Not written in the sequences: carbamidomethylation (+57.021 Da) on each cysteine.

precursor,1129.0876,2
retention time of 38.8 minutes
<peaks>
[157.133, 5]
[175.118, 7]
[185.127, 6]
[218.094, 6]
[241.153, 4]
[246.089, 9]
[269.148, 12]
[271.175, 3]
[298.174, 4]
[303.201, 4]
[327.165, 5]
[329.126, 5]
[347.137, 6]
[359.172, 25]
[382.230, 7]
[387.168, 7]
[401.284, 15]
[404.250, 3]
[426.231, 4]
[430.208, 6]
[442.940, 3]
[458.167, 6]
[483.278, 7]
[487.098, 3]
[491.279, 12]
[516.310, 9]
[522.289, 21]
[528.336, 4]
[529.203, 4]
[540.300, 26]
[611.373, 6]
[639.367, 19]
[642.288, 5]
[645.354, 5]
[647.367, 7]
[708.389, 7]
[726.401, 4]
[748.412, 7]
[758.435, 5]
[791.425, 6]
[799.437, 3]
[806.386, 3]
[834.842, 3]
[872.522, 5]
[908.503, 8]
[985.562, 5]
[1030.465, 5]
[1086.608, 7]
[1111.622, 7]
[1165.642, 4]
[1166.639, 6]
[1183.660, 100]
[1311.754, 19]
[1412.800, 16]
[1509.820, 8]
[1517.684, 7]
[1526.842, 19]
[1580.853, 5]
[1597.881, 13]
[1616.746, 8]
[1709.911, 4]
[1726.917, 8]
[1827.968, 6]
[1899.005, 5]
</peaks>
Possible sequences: {"[Carbamyl]-AIMATEANTKPTNLIEDILR": 0.70}
Neutral mass: 2256.161 Da
Fragment ions: 1183.660 -> y10, 359.172 -> b3, 1526.842 -> y13, 1311.754 -> y11, 1412.800 -> y12, 401.284 -> y3, 1597.881 -> y14, 516.310 -> y4, 1726.917 -> y15, 1509.820 -> y13-NH3, 1086.608 -> y9, 175.118 -> y1, 1166.639 -> y10-NH3, 1827.968 -> y16, 430.208 -> b4, 642.288 -> b6-H2O, 1899.005 -> y17, 1580.853 -> y14-NH3, 758.435 -> y6, 645.354 -> y5, 985.562 -> y8, 1165.642 -> y10-H2O, 426.231 -> int(PTNL), 799.437 -> y14++, 271.175 -> y2-NH3

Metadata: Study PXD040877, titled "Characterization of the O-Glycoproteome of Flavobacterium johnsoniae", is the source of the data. Sample species: Flavobacterium johnsoniae UW101. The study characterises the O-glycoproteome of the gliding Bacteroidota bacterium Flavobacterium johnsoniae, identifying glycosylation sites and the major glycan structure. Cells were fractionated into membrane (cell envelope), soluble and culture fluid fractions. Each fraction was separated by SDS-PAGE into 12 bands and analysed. Experimental condition: strain: UW101; material: soluble fraction; extract: SDS-PAGE gel bands, trypsin digest. Digestion protease: trypsin. The experiment used Orbitrap Fusion Lumos as its mass spectrometer.